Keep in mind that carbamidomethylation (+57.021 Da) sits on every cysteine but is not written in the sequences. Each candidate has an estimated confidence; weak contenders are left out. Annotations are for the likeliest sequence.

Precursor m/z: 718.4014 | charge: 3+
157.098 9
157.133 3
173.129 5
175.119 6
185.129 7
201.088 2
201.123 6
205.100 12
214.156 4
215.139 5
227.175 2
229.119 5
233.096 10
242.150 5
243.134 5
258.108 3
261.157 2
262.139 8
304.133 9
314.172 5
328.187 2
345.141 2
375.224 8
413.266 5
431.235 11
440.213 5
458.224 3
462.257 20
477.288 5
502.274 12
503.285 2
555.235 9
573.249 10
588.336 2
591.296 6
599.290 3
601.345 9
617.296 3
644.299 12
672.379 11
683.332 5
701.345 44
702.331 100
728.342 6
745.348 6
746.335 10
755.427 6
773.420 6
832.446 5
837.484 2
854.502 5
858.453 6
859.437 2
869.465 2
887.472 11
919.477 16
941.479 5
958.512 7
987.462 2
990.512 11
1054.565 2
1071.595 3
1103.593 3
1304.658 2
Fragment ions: 175.119 y1 +R | 431.235 y4 +GAQ | 502.274 y5 +A | 601.345 y6 +V | 672.379 y7 +A | 773.420 y8 +T | 887.472 y9 +N | 958.512 y10 +A | 1071.595 y11 +L | 242.150 b2 +QL | 755.427 b7 | 854.502 b8 +V | 869.465 y9-18 | 941.479 y10-17 | 1054.565 y11-17 | 837.484 b8-17 | 214.156 a2 | 314.172 internal ELA | 328.187 internal VVE
Suggested sequence: QLVTELAVVELANTAVAGAQR
ID confidence: 98%
Other candidates: none close
Chemical formula: C93H161N27O31
Mass error: -1.3 ppm
Matched intensity: 22%
Bonds covered: 12 of 20
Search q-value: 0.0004
Protein match: Rab11 (GL50803_001695, E2RU48)
Protein positions: 170-190
Taxon: Giardia intestinalis

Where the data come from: The specimen is from Giardia lamblia ATCC 50803. Sample conditions: material: trophozoite cells; medium: TYI-S-33; strain: WB-C6; genotype: parental, metronidazole sensitive. The digestion used trypsin. Fragment spectra were generated by HCD and measured on Q Exactive Plus.